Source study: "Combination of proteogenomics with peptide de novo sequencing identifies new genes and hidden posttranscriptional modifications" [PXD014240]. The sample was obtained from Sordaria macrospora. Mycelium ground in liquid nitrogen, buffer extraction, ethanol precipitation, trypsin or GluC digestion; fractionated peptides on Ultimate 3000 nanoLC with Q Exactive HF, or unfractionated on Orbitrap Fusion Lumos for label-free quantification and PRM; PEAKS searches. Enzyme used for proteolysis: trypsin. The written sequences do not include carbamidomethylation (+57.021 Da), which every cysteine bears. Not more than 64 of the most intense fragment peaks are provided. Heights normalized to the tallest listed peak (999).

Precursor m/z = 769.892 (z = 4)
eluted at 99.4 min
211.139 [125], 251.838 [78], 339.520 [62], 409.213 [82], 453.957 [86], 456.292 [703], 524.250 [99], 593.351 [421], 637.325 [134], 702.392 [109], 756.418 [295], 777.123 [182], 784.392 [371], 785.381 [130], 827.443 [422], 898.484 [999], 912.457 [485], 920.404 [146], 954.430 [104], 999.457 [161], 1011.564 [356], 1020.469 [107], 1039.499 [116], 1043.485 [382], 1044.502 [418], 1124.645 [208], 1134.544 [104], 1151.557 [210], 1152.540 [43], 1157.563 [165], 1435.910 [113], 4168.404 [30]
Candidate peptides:
1) IPVWLDCDPGHDDTFAILLAAYHPAIR: 90%
Chemical formula: C142H210N36O39S
Monoisotopic mass: 3075.5277 Da
Intensity explained: 50%
Backbone bonds with an ion: 9 of 26
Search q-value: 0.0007
Protein match: Inosine/uridine-preferring nucleoside hydrolase domain-containing protein (SMACR_04953, A0A8S9A497)
Precursor neutral mass: 3075.539 Da
What each peak is:
| m/z | ion |
|---|---|
| 456.29 | y4 |
| 593.35 | y5 |
| 756.42 | y6 |
| 827.44 | y7 |
| 898.48 | y8 |
| 1011.56 | y9 |
| 1124.65 | y10 |
| 999.46 | b8 |
| 920.40 | b16++ |
Apparently also in the isolation window: APSPSPSQQASLLMQFIDYAR (3+), giving y5 637.33, y6 784.39, y7 912.46, b12 1151.56